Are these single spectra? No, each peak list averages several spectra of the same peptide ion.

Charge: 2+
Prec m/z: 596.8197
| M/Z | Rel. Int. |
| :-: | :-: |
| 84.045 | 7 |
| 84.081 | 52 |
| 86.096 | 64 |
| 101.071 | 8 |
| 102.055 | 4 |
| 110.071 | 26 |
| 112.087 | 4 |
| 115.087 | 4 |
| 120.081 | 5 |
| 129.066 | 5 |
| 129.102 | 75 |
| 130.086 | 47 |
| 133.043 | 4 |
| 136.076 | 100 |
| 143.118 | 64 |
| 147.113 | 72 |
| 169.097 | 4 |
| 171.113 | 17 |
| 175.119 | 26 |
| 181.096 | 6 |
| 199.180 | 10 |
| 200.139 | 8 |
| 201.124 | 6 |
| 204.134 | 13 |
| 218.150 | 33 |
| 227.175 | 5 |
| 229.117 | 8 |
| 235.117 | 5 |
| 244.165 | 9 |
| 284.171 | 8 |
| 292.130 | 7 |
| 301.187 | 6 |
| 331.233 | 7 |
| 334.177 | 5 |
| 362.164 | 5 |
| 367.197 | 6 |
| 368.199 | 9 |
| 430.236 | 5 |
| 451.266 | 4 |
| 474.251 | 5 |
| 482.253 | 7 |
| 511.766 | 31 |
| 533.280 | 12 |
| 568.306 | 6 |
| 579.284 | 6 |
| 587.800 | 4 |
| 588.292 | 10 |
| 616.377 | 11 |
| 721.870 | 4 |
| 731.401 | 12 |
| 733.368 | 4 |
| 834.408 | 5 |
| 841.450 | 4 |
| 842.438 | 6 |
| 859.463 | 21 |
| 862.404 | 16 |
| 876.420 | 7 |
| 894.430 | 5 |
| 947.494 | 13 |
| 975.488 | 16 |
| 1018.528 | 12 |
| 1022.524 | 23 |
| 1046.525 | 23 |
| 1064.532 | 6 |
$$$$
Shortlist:
- GLYQDRELAK (prob. 0.99)
Modifications: none | Taxon: Escherichia coli
Identified fragments: y1 147.113, y2 218.150, y3 331.233, y5 616.377, y6 731.401, y7 859.463, y7^2+ 430.236, y8 1022.524, y8^2+ 511.766, y9^2+ 568.306, b2 171.113, b3 334.177, b6 733.368, b7 862.404, b8 975.488, b9 1046.525, y1-H2O 129.102, y1-NH3 130.086, y2-H2O 200.139, y2-NH3 201.124, y7-H2O 841.450, y7-NH3 842.438, a2 143.118, a7 834.408, a8 947.494, a9 1018.528, YQ internal 292.130, Imm-E-H2O 84.045, Imm-K-NH3 84.081, Imm-L/I 86.096, Imm-Q 101.071, Imm-E 102.055, Imm-R-NH3 112.087, Imm-Y 136.076

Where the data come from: The sample derives from Escherichia coli. Fragmented using HCD.